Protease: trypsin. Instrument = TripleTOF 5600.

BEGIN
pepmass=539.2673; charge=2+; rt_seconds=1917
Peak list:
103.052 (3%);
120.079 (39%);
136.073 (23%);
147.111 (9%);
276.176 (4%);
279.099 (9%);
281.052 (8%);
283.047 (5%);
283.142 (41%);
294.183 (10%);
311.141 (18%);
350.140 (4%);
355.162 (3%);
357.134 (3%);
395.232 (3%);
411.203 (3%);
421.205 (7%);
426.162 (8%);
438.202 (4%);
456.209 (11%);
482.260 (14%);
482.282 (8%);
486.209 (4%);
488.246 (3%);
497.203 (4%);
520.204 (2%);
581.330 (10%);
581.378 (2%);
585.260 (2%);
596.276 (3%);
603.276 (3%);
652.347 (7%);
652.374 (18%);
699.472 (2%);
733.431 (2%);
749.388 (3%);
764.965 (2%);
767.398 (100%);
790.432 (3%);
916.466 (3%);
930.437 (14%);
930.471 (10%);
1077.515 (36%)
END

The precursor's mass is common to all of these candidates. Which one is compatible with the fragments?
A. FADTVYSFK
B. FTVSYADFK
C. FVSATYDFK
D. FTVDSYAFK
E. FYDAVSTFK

It is E, FYDAVSTFK. b and y ion matches: 3 for A, 3 for B, 3 for C, 3 for D and 12 for E.

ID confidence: 99%
Marked peaks: 147.111 (y1), 294.183 (y2), 395.232 (y3), 482.260 (y4), 581.330 (y5), 652.374 (y6), 767.398 (y7), 930.471 (y8), 311.141 (b2), 426.162 (b3), 497.203 (b4), 596.276 (b5), 749.388 (y7-H2O), 283.142 (a2), 279.099 (internal-YD), 350.140 (internal-YDA), 120.079 (immonium F)